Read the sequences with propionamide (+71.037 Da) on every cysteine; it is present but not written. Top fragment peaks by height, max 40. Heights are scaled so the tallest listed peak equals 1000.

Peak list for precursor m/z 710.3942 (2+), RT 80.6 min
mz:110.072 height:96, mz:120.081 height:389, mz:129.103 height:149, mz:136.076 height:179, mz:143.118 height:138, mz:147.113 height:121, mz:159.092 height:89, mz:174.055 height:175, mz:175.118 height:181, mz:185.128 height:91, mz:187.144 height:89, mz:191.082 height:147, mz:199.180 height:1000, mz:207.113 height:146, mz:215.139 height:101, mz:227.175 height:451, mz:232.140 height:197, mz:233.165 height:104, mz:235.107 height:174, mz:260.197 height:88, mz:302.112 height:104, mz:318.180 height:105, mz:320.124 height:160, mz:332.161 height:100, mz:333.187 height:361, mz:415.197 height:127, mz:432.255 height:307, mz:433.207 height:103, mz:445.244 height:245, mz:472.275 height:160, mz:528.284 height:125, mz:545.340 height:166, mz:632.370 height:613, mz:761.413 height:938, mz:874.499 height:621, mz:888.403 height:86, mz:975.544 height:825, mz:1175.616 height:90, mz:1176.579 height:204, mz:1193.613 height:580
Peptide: LLW[Dioxidation]TLESLVTGR, 0.90
PTMs: dioxidation on W3
Elemental formula: C64H106N16O20
Mass error: -2.2 ppm
Source protein: Aldehyde dehydrogenase family 16 member A1 (ALDH16A1, A6QR56)
Residues whose order the peaks leave open: none
Peak annotations:
* 159.092 = imm. W
* 175.118 = y1
* 187.144 = int TL-CO
* 199.180 = a2
* 215.139 = int TL
* 227.175 = b2
* 232.140 = y2
* 302.112 = int W[Dioxidation]T-H2O
* 320.124 = int W[Dioxidation]T
* 332.161 = int LW[Dioxidation]
* 333.187 = y3
* 415.197 = int LW[Dioxidation]T-H2O
* 432.255 = y4
* 433.207 = int LW[Dioxidation]T
* 445.244 = b3
* 528.284 = b4-H2O
* 545.340 = y5
* 632.370 = y6
* 761.413 = y7
* 874.499 = y8
* 975.544 = y9
* 1176.579 = y10-NH3
* 1193.613 = y10

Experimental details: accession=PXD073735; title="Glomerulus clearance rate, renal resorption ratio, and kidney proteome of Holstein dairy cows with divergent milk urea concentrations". The biological source of the sample is Bos taurus. Recorded for this sample: strain: German Holstein; material: kidney cortex and medulla; medium: total mixed ration, 15% crude protein. Protein cleavage by trypsin. Mass spectrometer used: Q Exactive HF.